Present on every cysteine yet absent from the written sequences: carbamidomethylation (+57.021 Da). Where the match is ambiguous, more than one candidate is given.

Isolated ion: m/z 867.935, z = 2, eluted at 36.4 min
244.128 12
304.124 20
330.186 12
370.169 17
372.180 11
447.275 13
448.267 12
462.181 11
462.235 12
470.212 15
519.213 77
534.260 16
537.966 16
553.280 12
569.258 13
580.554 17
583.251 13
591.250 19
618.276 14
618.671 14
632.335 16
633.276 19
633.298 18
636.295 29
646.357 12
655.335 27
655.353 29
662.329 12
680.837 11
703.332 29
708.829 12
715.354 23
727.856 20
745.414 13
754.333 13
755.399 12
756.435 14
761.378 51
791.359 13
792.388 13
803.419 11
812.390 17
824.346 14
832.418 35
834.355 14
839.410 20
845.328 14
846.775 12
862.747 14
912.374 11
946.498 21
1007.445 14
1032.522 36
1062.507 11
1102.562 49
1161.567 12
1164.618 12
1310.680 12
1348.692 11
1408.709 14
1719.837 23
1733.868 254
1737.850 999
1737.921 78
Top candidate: IM[+15.9949]EELASLAEGETAVR (confidence 90%)
PTMs: oxidation on M2
Theoretical neutral mass: 1733.8506 Da
Cleavages seen: 5 of 15
Source protein: Uncharacterized protein (CCNA_02774, A0A0H3C9Y6)
Position in protein: 34-49
Organism: Caulobacter vibrioides
Precursor neutral mass: 1733.855 Da
Residues the ladder does not order: I1-E4, L5-A6, S7-L8, G11-R16
Peaks accounted for:
- 519.213: b4
- 761.378: y7
- 1032.522: y10
- 832.418: y8
- 703.332: b6
- 632.335: y6

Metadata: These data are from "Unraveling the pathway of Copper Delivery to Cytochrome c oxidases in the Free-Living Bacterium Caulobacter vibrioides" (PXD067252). organism=Caulobacter vibrioides NA1000. Digestion: trypsin. Run on timsTOF Pro.